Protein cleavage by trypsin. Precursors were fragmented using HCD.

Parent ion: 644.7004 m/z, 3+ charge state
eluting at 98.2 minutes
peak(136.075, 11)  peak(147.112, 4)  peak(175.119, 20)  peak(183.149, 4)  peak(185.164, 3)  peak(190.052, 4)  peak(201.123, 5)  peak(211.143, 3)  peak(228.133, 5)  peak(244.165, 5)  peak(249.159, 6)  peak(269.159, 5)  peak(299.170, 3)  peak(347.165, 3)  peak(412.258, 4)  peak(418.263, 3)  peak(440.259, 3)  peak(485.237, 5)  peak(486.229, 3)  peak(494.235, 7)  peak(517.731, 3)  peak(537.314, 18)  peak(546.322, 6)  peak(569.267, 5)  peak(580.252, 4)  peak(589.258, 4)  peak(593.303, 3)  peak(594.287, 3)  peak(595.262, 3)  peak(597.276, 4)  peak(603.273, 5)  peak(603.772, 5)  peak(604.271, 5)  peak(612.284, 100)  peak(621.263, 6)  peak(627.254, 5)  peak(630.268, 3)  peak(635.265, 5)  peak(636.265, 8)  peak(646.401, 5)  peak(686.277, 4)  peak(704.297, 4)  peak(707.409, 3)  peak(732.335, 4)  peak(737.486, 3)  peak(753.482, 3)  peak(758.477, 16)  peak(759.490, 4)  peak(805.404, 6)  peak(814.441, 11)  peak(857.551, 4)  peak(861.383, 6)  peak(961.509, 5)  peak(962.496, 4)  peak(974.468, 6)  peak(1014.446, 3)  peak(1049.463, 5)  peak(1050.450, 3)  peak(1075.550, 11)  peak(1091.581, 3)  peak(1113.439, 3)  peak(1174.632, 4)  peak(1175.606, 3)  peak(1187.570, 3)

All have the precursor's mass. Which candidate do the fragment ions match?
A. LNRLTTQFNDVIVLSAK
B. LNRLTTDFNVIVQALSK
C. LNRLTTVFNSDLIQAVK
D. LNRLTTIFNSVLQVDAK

B - LNRLTTDFNVIVQALSK. The b and y ions that match come to 4 for A, 11 for B, 3 for C and 4 for D.

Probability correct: 0.99
Fragment assignments:
ion	m/z
y1	147.112
y4-NH3(2+)	201.123
b2	228.133
b4(2+)	249.159
y4	418.263
y5	546.322
y7	758.477
b7	814.441
y8	857.551
b8	961.509
b9	1075.550
b10	1174.632